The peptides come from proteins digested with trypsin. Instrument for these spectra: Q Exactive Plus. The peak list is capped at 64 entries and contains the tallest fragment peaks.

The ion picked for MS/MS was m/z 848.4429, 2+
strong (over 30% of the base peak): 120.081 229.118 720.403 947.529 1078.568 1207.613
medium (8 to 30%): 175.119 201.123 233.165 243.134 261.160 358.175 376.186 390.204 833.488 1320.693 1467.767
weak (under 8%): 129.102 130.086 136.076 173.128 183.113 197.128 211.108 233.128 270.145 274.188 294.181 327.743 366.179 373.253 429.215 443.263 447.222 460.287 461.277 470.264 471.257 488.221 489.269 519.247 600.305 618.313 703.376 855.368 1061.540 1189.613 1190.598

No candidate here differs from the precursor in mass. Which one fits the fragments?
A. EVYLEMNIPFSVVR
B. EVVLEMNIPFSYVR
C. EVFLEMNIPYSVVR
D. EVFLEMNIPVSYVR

C
Matched b and y ions: 6 for A, 4 for B, 15 for C and 13 for D.

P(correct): 0.99
Fragment annotation:
* 120.081 = Imm-F
* 136.076 = Imm-Y
* 175.119 = y1+
* 201.123 = a2+
* 211.108 = b2-H2O+
* 229.118 = b2+
* 233.165 = internal FL-CO
* 243.134 = internal LE
* 261.160 = internal FL
* 274.188 = y2+
* 358.175 = b3-H2O+
* 373.253 = y3+
* 376.186 = b3+
* 390.204 = internal FLE
* 443.263 = y4-NH3+
* 447.222 = internal PYSV
* 460.287 = y4+
* 461.277 = a4+
* 471.257 = b4-H2O+
* 488.221 = internal LEMN
* 489.269 = b4+
* 600.305 = b5-H2O+
* 618.313 = b5+
* 703.376 = y6-NH3+
* 720.403 = y6+
* 833.488 = y7+
* 947.529 = y8+
* 1061.540 = y9-NH3+
* 1078.568 = y9+
* 1189.613 = y10-H2O+
* 1207.613 = y10+
* 1320.693 = y11+
* 1467.767 = y12+